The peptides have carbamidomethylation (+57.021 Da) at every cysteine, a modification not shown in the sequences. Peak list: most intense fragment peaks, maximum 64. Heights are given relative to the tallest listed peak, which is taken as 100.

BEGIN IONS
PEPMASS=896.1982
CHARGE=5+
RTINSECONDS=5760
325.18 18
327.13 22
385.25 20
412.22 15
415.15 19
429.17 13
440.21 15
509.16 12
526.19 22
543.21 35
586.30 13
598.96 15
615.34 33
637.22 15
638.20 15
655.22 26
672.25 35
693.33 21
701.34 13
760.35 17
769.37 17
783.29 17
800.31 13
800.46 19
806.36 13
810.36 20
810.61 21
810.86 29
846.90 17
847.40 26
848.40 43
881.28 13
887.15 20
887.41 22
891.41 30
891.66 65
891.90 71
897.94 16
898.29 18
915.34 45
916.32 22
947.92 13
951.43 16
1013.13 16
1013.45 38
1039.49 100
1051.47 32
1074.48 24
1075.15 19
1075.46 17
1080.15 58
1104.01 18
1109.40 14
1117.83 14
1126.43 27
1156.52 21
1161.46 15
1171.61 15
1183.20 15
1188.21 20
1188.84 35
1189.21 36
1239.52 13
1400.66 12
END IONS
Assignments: 325.18 (int. PNI) | 327.13 (int. DPN) | 385.25 (y3) | 412.22 (int. PNIS) | 415.15 (b4) | 429.17 (int. GNQE) | 440.21 (int. DPNI) | 526.19 (b5-NH3) | 543.21 (b5) | 586.30 (y10^2) | 598.96 (y16^3) | 615.34 (y5) | 655.22 (b6-NH3) | 672.25 (b6) | 693.33 (y19^3) | 769.37 (y13^2) | 783.29 (b7-NH3) | 800.31 (b7) | 800.46 (y7) | 848.40 (y15^2) | 897.94 (y16^2) | 915.34 (b8) | 1013.13 (y27^3) | 1039.49 (y19^2) | 1080.15 (y29^3) | 1104.01 (y20^2) | 1109.40 (b10-NH3) | 1117.83 (y30^3) | 1126.43 (b10) | 1188.21 (y32^3) | 1239.52 (b11) | 1400.66 (y12)
Top candidate: DQGNQEQDPNISNGEEEEEKEPGEVGTHNDNQEGKTELPR 90%
Chemical formula: C179H278N56O79 | Share of listed intensity explained: 51%

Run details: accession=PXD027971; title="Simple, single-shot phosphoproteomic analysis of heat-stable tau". Species listed for the study: Macaca mulatta and Rattus norvegicus. Conditions of this sample: material: dorsolateral prefrontal cortex; time: 15.5 years of age; age group: young; extract: heat-stable fraction, TiO2 phosphopeptide enrichment. Proteins were subjected to digestion with trypsin. Run on Q Exactive.